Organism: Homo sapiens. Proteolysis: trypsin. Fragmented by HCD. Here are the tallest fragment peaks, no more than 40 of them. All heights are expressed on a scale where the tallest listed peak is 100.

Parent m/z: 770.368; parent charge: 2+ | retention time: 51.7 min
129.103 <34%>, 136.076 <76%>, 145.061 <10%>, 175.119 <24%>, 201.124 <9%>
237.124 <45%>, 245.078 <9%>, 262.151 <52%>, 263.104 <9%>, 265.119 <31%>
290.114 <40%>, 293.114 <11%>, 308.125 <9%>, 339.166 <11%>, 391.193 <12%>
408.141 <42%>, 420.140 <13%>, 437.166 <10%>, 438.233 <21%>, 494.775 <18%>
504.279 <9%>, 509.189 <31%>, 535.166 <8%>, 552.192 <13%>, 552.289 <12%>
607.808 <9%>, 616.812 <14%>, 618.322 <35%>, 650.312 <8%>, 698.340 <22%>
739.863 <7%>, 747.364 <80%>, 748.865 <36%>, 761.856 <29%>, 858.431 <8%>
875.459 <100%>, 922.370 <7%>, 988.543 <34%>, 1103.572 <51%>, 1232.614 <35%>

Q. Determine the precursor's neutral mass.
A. The neutral mass is 1538.721 Da, from (m/z − 1.00728) × 2.

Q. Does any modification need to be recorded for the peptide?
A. Yes, report carbamylation on the N-terminus.

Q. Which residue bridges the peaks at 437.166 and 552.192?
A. The interval measures 115.026 and matches aspartate (D), residue mass 115.027.

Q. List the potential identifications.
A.
* [+43.0058]-TYEDIKENLESR - confident

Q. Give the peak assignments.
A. imm(Y) 136.076; b1 145.061; y1 175.119; internal ED 245.078; y2 262.151; internal YE-CO 265.119; b2-H2O 290.114; internal YE 293.114; b2 308.125; y3 391.193; internal YED 408.141; b3 437.166; y7++ 438.233; y8++ 494.775; y4 504.279; b4 552.192; y9++ 552.289; y10-H2O++ 607.808; y10++ 616.812; y5 618.322; y11++ 698.340; y6 747.364; prec-NH3++ 761.856; y7-NH3 858.431; y7 875.459; y8 988.543; y9 1103.572; y10 1232.614

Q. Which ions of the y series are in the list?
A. y1, y2, y3, y4, y5, y6, y7, y8, y9, y10 and y11.

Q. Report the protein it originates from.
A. 3-mercaptopyruvate sulfurtransferase (MPST, P25325), residues 165 to 176.

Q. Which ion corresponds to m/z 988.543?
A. m/z: 988.543 | Ion: y8 | Description: the last 8 residues (IKENLESR), charge 1+